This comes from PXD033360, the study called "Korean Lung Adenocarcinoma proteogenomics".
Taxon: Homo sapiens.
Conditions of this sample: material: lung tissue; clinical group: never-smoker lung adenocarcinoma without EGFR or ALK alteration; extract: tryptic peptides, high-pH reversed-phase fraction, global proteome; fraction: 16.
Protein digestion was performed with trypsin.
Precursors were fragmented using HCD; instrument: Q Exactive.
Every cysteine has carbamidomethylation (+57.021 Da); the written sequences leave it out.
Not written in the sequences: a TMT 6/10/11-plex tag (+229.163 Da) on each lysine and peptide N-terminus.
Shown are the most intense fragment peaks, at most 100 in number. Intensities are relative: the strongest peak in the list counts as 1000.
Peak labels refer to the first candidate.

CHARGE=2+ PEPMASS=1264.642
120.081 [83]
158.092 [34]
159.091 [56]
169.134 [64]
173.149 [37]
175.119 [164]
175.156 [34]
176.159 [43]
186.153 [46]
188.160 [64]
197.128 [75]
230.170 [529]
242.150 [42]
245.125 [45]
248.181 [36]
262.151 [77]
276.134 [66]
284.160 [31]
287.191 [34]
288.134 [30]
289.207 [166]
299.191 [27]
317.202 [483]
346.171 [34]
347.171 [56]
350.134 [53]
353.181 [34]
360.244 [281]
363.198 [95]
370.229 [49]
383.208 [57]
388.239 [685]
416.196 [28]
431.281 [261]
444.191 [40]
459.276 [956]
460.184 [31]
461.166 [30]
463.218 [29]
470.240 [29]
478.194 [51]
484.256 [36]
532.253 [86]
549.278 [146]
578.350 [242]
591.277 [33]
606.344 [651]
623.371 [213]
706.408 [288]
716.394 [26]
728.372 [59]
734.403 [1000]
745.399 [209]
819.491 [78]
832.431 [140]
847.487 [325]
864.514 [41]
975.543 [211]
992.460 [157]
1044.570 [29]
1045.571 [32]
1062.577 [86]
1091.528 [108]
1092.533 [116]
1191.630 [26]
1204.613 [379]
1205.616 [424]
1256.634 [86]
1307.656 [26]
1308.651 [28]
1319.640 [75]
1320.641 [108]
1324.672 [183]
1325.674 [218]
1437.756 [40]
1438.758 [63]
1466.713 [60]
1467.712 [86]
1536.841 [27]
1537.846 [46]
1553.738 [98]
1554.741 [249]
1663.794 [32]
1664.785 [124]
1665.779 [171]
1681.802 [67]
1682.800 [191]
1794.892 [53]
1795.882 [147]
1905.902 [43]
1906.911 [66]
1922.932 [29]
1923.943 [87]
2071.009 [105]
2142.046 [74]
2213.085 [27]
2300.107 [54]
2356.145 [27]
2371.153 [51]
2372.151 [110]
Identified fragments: 120.081: imm. F, 158.092: y1-NH3, 159.091: imm. W, 169.134: int(PV-CO), 175.119: y1, 197.128: int(PV), 230.170: whole tag, 242.150: int(QI), 245.125: y2-NH3, 262.151: y2, 276.134: int(FQ), 284.160: int(SPV), 288.134: int(WT), 289.207: a1, 317.202: b1, 346.171: y3-NH3, 347.171: int(AFQ), 350.134: int(SFD), 360.244: a2, 363.198: y3, 370.229: b2-H2O, 383.208: int(PVW), 388.239: b2, 431.281: a3, 444.191: int(VCSP), 459.276: b3, 463.218: int(SFDI), 470.240: int(SPVW), 478.194: int(QSFD), 484.256: int(PVWT), 532.253: y4-NH3, 549.278: y4, 578.350: a4, 606.344: b4, 706.408: a5, 716.394: b5-H2O, 728.372: y6-NH3, 734.403: b5, 745.399: y6, 819.491: a6, 832.431: y7, 847.487: b6, 975.543: b7, 992.460: y8, 1044.570: b8-H2O, 1045.571: b8-H2O M+1, 1062.577: b8, 1091.528: y9, 1092.533: y9 M+1, 1191.630: b9-H2O, 1204.613: y10, 1205.616: y10 M+1, 1307.656: b10-NH3, 1308.651: b10-NH3 M+1, 1319.640: y11, 1320.641: y11 M+1, 1324.672: b10, 1325.674: b10 M+1, 1437.756: b11, 1438.758: b11 M+1, 1466.713: y12, 1467.712: y12 M+1, 1553.738: y13, 1663.794: y14-H2O, 1664.785: y14-NH3, 1665.779: y14-NH3 M+1, 1681.802: y14, 1794.892: y15, 1905.902: y16-NH3, 1906.911: y16-NH3 M+1, 1922.932: y16
Proposed peptides:
1) SAAFQIQSFDIVCSPVWTSR (prob. 0.99)
Matched intensity: 85%
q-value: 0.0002
Protein match: Collagen alpha-1(XII) chain (COL12A1, Q99715)
Position in protein: 2698-2717
Taxon: Homo sapiens
Observed mass: 2527.269 Da